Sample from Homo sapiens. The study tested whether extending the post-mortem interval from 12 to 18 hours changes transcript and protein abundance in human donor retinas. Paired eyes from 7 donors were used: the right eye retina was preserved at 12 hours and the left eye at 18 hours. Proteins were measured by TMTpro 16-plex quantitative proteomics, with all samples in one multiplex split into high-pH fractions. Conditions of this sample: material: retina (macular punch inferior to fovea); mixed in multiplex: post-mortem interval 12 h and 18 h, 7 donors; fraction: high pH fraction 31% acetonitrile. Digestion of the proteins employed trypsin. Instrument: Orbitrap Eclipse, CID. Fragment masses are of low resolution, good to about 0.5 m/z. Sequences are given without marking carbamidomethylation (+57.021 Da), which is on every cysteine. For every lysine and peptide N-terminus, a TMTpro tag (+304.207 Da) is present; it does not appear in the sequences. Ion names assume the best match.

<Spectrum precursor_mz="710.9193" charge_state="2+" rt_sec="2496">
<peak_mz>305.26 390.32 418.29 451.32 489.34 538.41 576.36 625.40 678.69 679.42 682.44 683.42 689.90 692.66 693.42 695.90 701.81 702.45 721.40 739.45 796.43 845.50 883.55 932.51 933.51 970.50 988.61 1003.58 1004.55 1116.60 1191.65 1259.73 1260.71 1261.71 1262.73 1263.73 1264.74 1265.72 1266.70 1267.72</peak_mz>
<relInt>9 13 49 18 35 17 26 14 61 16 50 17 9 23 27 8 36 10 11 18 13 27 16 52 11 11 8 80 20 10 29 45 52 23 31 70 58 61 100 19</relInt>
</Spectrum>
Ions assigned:
a1: 390.32
b1: 418.29
y1: 451.32
b2: 489.34
y2: 538.41
b3: 576.36
y3: 625.40
y4: 682.44
y4 13C: 683.42
parent-18^2+: 701.81
b4-18: 721.40
b4: 739.45
b5: 796.43
y5: 845.50
b6: 883.55
y6: 932.51
y6 13C: 933.51
b7: 970.50
y7: 1003.58
y7 13C: 1004.55
Peptide: LASYGSSK
Confidence in the match: 99%
Mods: only the fixed ones; Molecular formula: C51[13C]14H107N11[15N]4O19; Explained intensity: 44%; Order not fixed by the main ion series: none